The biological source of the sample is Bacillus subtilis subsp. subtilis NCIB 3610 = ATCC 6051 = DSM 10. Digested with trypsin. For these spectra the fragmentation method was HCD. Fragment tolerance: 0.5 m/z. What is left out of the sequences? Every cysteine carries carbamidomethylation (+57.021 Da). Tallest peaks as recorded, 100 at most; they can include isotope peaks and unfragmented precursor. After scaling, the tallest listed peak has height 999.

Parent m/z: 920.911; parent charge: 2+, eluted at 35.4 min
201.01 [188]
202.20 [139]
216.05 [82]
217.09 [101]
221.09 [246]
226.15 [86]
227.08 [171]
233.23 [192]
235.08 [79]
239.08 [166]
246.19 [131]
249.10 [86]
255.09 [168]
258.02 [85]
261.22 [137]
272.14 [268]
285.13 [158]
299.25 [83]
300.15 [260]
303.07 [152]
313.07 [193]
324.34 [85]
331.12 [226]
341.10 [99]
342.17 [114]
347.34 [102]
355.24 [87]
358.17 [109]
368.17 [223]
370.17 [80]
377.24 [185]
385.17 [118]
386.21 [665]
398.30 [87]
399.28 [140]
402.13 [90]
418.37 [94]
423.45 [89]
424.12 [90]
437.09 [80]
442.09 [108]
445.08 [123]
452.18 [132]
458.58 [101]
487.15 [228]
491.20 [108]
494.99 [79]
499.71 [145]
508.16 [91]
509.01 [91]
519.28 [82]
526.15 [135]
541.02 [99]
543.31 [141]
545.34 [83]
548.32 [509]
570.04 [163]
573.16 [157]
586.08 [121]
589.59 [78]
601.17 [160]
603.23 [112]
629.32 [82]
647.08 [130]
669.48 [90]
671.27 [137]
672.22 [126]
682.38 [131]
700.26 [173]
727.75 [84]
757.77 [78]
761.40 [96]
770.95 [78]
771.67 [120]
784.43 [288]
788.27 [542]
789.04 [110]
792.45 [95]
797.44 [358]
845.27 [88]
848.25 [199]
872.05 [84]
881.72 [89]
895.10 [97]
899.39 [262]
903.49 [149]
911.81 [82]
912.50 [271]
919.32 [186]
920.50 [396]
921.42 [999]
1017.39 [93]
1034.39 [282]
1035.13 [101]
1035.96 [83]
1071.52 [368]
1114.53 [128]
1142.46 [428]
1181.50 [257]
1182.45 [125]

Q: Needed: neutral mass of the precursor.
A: The calculation (m/z − 1.00728) × 2 returns 1839.807 Da.

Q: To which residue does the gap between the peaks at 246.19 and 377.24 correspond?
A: Between the peaks lies a gap of 131.05, matching methionine (M), for which the residue mass is 131.04.

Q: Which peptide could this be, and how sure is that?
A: NSENNTFDASNVGNMVK, 99%

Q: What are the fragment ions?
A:
246.19	y2
377.24	y3
491.20	y4
548.32	y5
761.40	y7
848.25	y8
1034.39	y10
1181.50	y11
331.12	b3
445.08	b4
629.32	y6-H2O
313.07	b3-H2O
541.02	b5-H2O
303.07	a3
911.81	precursor-H2O++
1182.45	y11 isotope

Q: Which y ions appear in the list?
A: y2, y3, y4, y5, y7, y8, y10 and y11.

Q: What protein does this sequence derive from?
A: Uncharacterized protein YhcM (yhcM, P54597), residues 45 to 61.

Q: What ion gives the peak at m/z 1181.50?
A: The ion at m/z 1181.50 is y11, corresponding to the last 11 residues (FDASNVGNMVK), charge 1+.

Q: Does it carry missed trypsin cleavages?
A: None present.